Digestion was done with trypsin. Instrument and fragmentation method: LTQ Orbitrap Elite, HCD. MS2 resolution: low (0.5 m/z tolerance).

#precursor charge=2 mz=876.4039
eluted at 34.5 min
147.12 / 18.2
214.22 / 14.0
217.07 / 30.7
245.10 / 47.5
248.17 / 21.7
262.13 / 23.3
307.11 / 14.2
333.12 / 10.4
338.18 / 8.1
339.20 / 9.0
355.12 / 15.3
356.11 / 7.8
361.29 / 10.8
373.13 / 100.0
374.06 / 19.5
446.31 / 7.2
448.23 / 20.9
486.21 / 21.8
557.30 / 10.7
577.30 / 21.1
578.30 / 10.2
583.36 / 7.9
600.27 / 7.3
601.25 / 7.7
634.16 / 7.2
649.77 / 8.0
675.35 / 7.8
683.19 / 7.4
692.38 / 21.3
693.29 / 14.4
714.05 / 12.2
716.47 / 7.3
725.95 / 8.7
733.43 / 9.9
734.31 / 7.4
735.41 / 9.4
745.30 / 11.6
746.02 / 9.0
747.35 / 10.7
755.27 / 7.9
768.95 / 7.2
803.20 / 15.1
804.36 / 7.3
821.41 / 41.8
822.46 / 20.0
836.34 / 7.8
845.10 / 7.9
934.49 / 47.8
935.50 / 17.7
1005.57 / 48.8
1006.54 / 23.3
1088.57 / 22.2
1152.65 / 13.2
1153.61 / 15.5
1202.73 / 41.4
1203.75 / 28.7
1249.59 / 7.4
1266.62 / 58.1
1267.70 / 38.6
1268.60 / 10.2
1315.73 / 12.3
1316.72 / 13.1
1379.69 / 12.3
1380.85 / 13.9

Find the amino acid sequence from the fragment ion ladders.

Precursor at m/z 876.4039 and 2+, hence neutral mass 1750.793 Da.

y ions, from the C-terminus, starting at water plus a proton (19.018):
y1 147.12: +128.10 = K/Q
y2 248.17: +101.05 = T
y3 361.29: +113.12 = L/I
y4 448.23: +86.94 = S
y5 577.30: +129.07 = E
y6 692.38: +115.08 = D
y7 821.41: +129.03 = E
y8 934.49: +113.08 = L/I
y9 1005.57: +71.08 = A
y10 1152.65: +147.08 = maybe F, or M(+15.99)
y11 1266.62: +113.97 = N
y12 1379.69: +113.07 = L/I
Gap from the last y ion to MH+: 372.11 = maybe W + W

b-ion series, N-terminus onward, starting at 1.007 (a proton):
b2 245.10: +244.09 = a mass that would fit D + E, or F + P, or L/I + M, or M(+15.99) + P
b3 373.13: +128.03 = K/Q
b4 486.21: +113.08 = L/I
b5 600.27: +114.06 = N
b6 747.35: +147.08 = maybe F, or M(+15.99)

Sequence with mass gaps: [gap 244.09](K/Q)LN[gap 147.08]ALEDESLT(K/Q). L is written for L/I.

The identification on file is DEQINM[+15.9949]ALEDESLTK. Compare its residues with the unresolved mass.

DE accounts for the 244.09 gap (calc. 244.070).
M[+15.9949] accounts for the 147.08 gap (calc. 147.035).
The whole peptide comes to 1750.793 Da, against 1750.793 measured.

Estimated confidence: 99%
Explained peaks: 147.12 (y1); 217.07 (a2); 245.10 (b2); 248.17 (y2); 355.12 (b3-H2O); 361.29 (y3); 373.13 (b3); 374.06 (b3 isotope); 448.23 (y4); 486.21 (b4); 577.30 (y5); 578.30 (y5 isotope); 583.36 (b5-NH3); 600.27 (b5); 634.16 (y11++); 675.35 (y6-NH3); 692.38 (y6); 747.35 (b6); 821.41 (y7); 822.46 (y7 isotope); 934.49 (y8); 935.50 (y8 isotope); 1005.57 (y9); 1006.54 (y9 isotope); 1152.65 (y10); 1249.59 (y11-NH3); 1266.62 (y11); 1267.70 (y11 isotope); 1379.69 (y12)